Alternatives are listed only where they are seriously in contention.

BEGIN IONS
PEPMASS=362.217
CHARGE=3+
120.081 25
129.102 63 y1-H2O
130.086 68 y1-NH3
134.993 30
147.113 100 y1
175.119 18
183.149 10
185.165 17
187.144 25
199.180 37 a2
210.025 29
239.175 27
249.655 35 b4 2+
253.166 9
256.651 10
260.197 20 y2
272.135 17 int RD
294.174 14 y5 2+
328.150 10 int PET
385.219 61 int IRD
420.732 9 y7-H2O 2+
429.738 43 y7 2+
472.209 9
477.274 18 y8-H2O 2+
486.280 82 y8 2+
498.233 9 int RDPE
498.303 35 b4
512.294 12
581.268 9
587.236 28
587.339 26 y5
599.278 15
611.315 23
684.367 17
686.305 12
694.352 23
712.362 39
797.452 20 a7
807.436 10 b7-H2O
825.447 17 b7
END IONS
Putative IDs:
1. LIRDPETIK (near certain, 99%)
Chemical formula: C48H85N13O15
Intensity explained: 64%
Backbone bonds with an ion: 5 of 8

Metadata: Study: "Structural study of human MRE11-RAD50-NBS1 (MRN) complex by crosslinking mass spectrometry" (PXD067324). The sample was obtained from Homo sapiens. Conditions of this sample: material: purified recombinant MRN complex with ATM and DNA; strain: Expi293F (expression host); treatment: BS3 crosslinking with 80 bp dsDNA, ATP and ATM; extract: in-gel trypsin digest. Digest: trypsin. Mass spectrometer: Orbitrap Exploris 480. Fragment peaks have been charge-reduced to 1+ wherever their charge could be determined.